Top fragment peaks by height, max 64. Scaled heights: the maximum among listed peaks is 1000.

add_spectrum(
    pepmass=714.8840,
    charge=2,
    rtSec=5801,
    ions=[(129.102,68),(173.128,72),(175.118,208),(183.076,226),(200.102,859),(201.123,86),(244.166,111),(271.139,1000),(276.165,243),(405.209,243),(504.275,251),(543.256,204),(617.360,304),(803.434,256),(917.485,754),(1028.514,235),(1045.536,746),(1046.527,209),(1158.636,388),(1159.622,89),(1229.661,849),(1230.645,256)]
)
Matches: {"AQAIQNWLVETR": 0.99}
Mods: none
Formula: C63H101N19O19
Monoisotopic mass: 1427.7521 Da
Protein: Peptidase M20 dimerisation domain-containing protein (CHLRE_17g728100v5, A0A2K3CQS1)
Observed mass: 1427.753 Da
Residues the ladder does not order: A1-Q2
Interpreted peaks:
m/z 175.118: y1
m/z 183.076: b2-NH3
m/z 200.102: b2
m/z 271.139: b3
m/z 276.165: y2
m/z 405.209: y3
m/z 504.275: y4
m/z 617.360: y5
m/z 803.434: y6
m/z 917.485: y7
m/z 1028.514: y8-NH3
m/z 1045.536: y8
m/z 1158.636: y9
m/z 1229.661: y10

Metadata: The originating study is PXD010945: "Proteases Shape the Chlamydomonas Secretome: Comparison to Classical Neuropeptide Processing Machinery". Sample organism: Chlamydomonas reinhardtii. Sample details: material: soluble secretome of mating gametes; extract: SDS-PAGE gel slice, tryptic digest. Protease for the digest: trypsin. Note that the instrument was Orbitrap Fusion.